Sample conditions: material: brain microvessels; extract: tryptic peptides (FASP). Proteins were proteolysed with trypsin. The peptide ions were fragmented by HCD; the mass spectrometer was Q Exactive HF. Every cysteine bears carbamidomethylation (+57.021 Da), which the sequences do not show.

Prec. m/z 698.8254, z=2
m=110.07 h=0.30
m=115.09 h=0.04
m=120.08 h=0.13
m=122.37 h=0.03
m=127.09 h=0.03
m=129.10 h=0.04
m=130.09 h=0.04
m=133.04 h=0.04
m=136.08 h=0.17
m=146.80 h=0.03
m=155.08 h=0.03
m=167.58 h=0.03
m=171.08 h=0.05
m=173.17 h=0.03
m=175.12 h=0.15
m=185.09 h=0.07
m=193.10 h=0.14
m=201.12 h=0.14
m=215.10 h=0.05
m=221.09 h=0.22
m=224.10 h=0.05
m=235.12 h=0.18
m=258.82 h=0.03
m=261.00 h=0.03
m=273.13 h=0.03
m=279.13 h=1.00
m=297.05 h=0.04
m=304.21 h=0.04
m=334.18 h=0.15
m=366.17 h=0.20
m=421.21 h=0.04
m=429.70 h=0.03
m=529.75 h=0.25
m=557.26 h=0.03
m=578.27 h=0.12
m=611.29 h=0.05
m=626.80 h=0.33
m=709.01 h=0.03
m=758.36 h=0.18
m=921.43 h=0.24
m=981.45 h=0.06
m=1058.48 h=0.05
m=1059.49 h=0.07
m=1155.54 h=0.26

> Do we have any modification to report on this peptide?
The answer is no.

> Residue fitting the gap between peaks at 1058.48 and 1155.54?
Gap 97.06: proline (P), residue mass 97.05.

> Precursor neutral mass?
Neutral mass: 1395.636 Da; formula: (m/z − 1.00728) × 2.

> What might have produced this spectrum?
#1 GSPPHYFYWSR (prob. 0.99)

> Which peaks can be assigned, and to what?
110.07 Imm-H, 120.08 Imm-F, 136.08 Imm-Y, 175.12 y1, 185.09 int SP, 224.10 b3-H2O, 235.12 int PH, 529.75 y7^2+, 578.27 y8^2+, 611.29 y4, 626.80 y9^2+, 758.36 y5, 921.43 y6, 1058.48 y7, 1155.54 y8

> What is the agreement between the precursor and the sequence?
Referenced to the computed m/z of 698.8253, the error is +0.2 ppm.

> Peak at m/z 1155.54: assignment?
Ion y8 is the peak at m/z 1155.54: the last 8 residues (PHYFYWSR), charge 1+.